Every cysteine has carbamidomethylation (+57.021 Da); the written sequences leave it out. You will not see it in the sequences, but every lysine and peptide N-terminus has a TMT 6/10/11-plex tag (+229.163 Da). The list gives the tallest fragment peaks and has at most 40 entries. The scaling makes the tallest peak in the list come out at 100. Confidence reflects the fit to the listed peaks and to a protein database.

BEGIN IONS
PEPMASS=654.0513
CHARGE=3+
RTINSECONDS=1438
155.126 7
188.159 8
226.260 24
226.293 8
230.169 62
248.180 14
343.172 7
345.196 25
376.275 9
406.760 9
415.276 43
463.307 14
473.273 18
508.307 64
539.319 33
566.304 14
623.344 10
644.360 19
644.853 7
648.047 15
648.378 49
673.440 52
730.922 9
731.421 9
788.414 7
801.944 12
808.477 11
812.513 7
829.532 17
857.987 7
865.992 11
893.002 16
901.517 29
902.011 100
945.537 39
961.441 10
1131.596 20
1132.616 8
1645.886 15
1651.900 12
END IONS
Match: DKQDADRPLSK
How sure: high, 99%
Monoisotopic mass: 1959.1358 Da
Error: -1.9 ppm
Bond coverage: 6 of 10
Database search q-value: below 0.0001
Protein match: Centrosomal protein of 170 kDa (CEP170, Q5SW79)
Residues: 690-700
Taxon: Homo sapiens
Precursor neutral mass: 1959.132 Da
Order not shown by the fragments: K2-D4, A5-D6, P8-L9
Ion assignments:
230.17 → tag ion
343.17 → int. ADR
345.20 → b1
376.28 → y1
415.28 → y5++
463.31 → y2
473.27 → b4++
508.31 → y7++
539.32 → y10+++
566.30 → b6++
644.36 → b7++
648.05 → prec-H2O+++
648.38 → prec-NH3+++
673.44 → y4
808.48 → y10++
829.53 → y5
945.54 → b4
1131.60 → b6

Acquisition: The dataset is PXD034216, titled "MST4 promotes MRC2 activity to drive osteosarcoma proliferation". This sample is of Homo sapiens origin. Digest: trypsin. Which instrument and fragmentation? Orbitrap Fusion and HCD.